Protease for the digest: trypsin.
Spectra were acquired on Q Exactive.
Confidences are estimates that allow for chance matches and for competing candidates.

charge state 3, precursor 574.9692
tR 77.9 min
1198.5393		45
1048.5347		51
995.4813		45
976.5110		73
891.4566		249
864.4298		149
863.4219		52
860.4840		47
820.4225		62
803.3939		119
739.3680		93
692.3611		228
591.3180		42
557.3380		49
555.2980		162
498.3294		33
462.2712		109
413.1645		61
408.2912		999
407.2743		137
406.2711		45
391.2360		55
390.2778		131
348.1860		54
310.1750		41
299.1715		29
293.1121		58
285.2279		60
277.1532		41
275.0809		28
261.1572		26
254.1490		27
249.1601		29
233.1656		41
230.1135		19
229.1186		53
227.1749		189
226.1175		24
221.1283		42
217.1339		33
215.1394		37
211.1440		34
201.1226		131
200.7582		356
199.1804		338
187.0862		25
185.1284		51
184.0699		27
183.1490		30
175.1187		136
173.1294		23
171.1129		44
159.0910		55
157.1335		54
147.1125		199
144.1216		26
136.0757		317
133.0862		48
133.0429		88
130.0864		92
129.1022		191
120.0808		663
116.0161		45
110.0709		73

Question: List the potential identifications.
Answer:
1. ILLANC(cam)FAQTEALMK	confident

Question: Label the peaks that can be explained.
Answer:
| m/z | ion |
|---|---|
| 120.0808 | imm(F) |
| 129.1022 | y1-18 |
| 130.0864 | y1-17 |
| 133.0429 | imm(C(cam)) |
| 147.1125 | y1 |
| 199.1804 | a2 |
| 227.1749 | b2 |
| 299.1715 | LAN internal |
| 391.2360 | y3 |
| 462.2712 | y4 |
| 591.3180 | y5 |
| 692.3611 | y6 |
| 803.3939 | y7-17 |
| 820.4225 | y7 |
| 891.4566 | y8 |

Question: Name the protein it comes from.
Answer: Glucose-6-phosphate isomerase (551154, A0A7M7RA26), residues 427 to 441.

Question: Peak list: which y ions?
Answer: y1, y3, y4, y5, y6, y7 and y8.